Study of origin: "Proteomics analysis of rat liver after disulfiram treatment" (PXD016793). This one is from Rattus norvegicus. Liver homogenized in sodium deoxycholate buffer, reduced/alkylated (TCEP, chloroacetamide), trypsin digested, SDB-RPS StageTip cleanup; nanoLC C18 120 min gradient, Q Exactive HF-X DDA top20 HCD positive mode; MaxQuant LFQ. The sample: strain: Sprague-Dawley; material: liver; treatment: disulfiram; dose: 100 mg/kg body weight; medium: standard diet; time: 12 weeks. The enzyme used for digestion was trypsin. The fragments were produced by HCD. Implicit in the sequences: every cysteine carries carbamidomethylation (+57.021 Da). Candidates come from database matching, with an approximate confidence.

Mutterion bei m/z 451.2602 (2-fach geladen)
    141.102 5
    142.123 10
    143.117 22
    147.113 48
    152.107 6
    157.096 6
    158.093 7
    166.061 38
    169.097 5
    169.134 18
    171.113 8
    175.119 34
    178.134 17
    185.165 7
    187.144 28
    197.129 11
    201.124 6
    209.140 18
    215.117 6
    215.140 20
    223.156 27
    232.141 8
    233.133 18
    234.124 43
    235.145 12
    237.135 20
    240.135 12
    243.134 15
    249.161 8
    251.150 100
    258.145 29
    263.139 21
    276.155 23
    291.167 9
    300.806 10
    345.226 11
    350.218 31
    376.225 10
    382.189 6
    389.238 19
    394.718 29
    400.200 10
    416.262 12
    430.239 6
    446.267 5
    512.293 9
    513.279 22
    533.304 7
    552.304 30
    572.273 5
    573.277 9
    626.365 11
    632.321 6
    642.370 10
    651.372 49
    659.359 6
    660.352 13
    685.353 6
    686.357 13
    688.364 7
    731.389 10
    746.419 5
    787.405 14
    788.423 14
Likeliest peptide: LHVYLEK
Probability correct: 99%
Formula: C43H68N10O11; Theoretical neutral mass: 900.5069 Da; Explained intensity: 52%; Backbone bonds with an ion: 6 of 6; Specificity: one end was not made by the enzyme
Peaks accounted for:
147.113,y1
209.140,int HV-CO
215.140,int LE-CO
223.156,a2
235.145,int VY-CO
237.135,int HV
243.134,int LE
251.150,b2
258.145,y2-H2O
263.139,int VY
276.155,y2
350.218,b3
376.225,int VYL
389.238,y3
394.718,y6++
400.200,int HVY
513.279,b4
552.304,y4
626.365,b5
651.372,y5
788.423,y6